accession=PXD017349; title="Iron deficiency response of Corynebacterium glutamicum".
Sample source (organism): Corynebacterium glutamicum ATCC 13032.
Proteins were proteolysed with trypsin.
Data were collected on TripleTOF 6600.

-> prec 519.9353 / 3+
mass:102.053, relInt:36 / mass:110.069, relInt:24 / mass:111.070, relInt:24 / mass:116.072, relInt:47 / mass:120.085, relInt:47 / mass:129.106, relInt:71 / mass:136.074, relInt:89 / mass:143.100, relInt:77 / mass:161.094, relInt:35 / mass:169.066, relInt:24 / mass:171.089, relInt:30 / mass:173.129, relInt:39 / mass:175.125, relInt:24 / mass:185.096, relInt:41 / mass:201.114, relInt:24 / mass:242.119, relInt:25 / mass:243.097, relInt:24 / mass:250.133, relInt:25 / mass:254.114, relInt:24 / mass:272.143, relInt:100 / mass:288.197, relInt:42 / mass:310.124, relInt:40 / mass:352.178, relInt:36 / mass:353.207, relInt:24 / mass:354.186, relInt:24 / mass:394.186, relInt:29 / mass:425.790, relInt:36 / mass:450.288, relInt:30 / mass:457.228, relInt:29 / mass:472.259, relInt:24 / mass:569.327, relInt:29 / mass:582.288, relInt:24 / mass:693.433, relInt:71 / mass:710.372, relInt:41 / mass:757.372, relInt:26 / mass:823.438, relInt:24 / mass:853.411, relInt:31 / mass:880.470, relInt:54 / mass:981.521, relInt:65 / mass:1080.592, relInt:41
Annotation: {"450.288": "y3 +FRK", "710.372": "y5 +EM", "823.438": "y6 +I", "880.470": "y7 +G", "981.521": "y8 +T", "1080.592": "y9 +V", "161.094": "a2"}
Candidates:
1. STSTTVTGIEMFRK	90%
Chemical formula: C66H112N18O23S | Monoisotopic mass: 1556.7868 Da | Explained intensity: 19% | From protein: Elongation factor Tu (tuf, P42439) | Location: 253-266 | Observed mass: 1556.784 Da